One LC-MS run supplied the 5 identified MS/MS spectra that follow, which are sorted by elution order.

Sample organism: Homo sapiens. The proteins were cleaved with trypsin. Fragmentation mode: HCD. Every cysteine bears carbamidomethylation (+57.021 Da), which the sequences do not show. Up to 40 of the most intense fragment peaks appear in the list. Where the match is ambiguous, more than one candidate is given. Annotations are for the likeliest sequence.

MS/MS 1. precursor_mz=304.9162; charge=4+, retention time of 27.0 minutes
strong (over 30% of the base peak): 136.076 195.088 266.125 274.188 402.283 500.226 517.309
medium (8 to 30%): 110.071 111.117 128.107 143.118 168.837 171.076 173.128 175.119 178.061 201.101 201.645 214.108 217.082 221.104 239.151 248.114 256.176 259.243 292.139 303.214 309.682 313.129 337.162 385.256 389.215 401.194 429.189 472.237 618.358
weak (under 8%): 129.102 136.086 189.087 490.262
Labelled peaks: 303.21 y(2) +RK, 402.28 y(3) +V, 201.65 y(3)^2, 517.31 y(4) +D, 618.36 y(5) +T, 309.68 y(5)^2, 195.09 b(2) +GH, 266.13 b(3) +A, 429.19 b(4) +Y, 500.23 b(5) +A, 129.10 y(1)-H2O, 385.26 y(3)-NH3, 248.11 b(3)-H2O, 401.19 a(4), 189.09 internal TD-CO, 217.08 internal TD, 256.18 internal VR, 110.07 H immonium, 136.08 Y immonium
Proposed sequence: GHAYAVTDVRK [very strong, 99%]

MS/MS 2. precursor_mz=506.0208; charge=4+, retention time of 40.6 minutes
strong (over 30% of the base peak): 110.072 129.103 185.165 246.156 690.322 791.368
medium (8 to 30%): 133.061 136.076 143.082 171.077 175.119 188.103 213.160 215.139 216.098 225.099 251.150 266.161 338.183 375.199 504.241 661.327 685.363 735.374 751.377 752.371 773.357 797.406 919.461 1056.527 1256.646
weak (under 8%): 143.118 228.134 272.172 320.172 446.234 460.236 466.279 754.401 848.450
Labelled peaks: 175.12 y(1) +R, 246.16 y(2) +A, 375.20 y(3) +E, 188.10 y(3)^2, 504.24 y(4) +E, 690.32 y(5) +W, 791.37 y(6) +T, 919.46 y(7) +K, 460.24 y(7)^2, 1056.53 y(8) +H, 1256.65 y(10) +SI, 685.36 y(11)^2 +L, 797.41 y(13)^2 +SH, 213.16 b(2) +VI, 773.36 y(6)-H2O, 185.17 a(2), 216.10 internal NT, 225.10 internal SH, 228.13 internal IN, 251.15 internal HL, 266.16 internal HK, 320.17 internal SHL-H2O, 338.18 internal SHL, 466.28 internal SIHK, 110.07 H immonium
Proposed sequence: VINTSHLSIHKTWEEAR [very strong, 99%]

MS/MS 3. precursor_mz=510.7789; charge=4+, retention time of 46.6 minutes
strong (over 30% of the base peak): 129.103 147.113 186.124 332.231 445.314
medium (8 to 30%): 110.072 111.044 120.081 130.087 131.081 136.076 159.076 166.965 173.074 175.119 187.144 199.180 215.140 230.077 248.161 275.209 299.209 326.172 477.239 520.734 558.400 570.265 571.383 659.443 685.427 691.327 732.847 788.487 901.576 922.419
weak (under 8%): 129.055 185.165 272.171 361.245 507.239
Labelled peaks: 147.11 y(1) +K, 275.21 y(2) +K, 332.23 y(3) +G, 445.31 y(4) +I, 558.40 y(5) +L, 659.44 y(6) +T, 788.49 y(7) +E, 901.58 y(8) +I, 159.08 b(2) +GT, 520.73 b(9)^2, 570.27 b(10)^2 +V, 691.33 b(12)^2 +IE, 129.10 y(1)-H2O, 130.09 y(1)-NH3, 732.85 b(13)-H2O^2, 131.08 a(2), 186.12 internal GK, 187.14 internal TL-CO, 215.14 internal TL, 230.08 internal ND, 299.21 internal IGK, 110.07 H immonium
Proposed sequence: GTNDMKQQHVIETLIGKK [very strong, 99%]

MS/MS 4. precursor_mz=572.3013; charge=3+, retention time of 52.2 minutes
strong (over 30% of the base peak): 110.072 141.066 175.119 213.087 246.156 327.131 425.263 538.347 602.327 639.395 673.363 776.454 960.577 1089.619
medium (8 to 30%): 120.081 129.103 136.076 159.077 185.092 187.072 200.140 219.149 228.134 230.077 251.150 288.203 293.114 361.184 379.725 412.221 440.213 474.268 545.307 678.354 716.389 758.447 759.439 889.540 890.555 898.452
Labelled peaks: 175.12 y(1) +R, 288.20 y(2) +L, 425.26 y(3) +H, 538.35 y(4) +L, 639.40 y(5) +T, 776.45 y(6) +H, 889.54 y(7) +L, 960.58 y(8) +A, 1089.62 y(9) +Q(+0.98), 716.39 y(12)^2 +DNL, 187.07 b(2) +AD, 758.45 y(6)-H2O, 379.73 y(6)-H2O^2, 159.08 a(2), 185.09 internal DP-CO, 200.14 internal NL-CO, 213.09 internal DP, 228.13 internal NL, 230.08 internal DN, 251.15 internal LH, 327.13 internal PDN, 440.21 internal PDNL, 110.07 H immonium
Proposed sequence: ADPDNLQ(+0.98)ALHTLHLR [very strong, 98%]

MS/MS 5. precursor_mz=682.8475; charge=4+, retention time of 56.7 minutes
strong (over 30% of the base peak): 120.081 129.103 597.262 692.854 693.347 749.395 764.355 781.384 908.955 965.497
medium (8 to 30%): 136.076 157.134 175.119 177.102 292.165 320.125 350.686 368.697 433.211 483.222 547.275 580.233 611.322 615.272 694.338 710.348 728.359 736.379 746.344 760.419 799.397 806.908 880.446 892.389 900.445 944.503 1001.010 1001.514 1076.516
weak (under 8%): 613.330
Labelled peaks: 175.12 y(1) +R, 368.70 y(5)^2, 547.28 y(8)^2 +VEE, 611.32 y(9)^2 +K, 692.85 y(10)^2 +Y, 749.40 y(11)^2 +I, 806.91 y(12)^2 +D, 880.45 y(13)^2 +F, 908.96 y(14)^2 +G, 965.50 y(15)^2 +I, 1001.01 y(16)^2 +A, 615.27 b(6), 728.36 b(7) +L, 799.40 b(8) +A, 1076.52 y(8)-NH3, 900.45 y(14)-NH3^2, 483.22 b(5)-H2O, 597.26 b(6)-H2O, 710.35 b(7)-H2O, 781.38 b(8)-H2O, 292.17 internal YK, 320.13 internal GFD, 433.21 internal IGFD, 120.08 F immonium, 136.08 Y immonium, 1001.51 y(16)^2 M+1
Proposed sequence: EGKGENLAIGFDIYKVEENRQYR [very strong, 99%]